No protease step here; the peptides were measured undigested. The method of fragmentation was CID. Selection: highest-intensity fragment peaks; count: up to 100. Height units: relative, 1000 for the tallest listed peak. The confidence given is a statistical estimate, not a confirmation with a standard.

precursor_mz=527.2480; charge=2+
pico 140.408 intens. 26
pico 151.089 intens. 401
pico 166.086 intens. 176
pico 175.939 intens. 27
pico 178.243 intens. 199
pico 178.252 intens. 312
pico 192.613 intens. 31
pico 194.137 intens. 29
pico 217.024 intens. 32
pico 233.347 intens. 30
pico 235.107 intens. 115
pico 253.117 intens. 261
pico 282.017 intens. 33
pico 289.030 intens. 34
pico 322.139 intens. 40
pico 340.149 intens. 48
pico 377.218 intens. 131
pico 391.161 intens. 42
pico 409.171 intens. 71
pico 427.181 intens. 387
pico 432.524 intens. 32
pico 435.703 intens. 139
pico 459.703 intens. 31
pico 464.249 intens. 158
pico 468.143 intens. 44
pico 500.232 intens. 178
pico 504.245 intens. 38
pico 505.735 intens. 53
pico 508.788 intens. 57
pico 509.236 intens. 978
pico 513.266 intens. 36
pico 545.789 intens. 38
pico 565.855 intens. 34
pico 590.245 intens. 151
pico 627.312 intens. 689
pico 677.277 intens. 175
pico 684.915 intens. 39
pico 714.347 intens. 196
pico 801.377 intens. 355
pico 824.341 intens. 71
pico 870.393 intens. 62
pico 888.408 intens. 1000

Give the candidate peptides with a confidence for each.
KTFSYSSSF
Confidence: 99%

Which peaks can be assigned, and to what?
{"y1": 166.086, "y2-H2O": 235.107, "y2": 253.117, "y3-H2O": 322.139, "y3": 340.149, "b3": 377.218, "y4-H2O": 409.171, "y4": 427.181, "b8-H2O²⁺": 435.703, "b4": 464.249, "y5": 590.245, "b5": 627.312, "y6": 677.277, "b6": 714.347, "b7": 801.377, "y7": 824.341, "b8-H2O": 870.393, "b8": 888.408}

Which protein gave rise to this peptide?
Zinc finger protein 564 (ZNF564, Q8TBZ8), residues 512 to 520.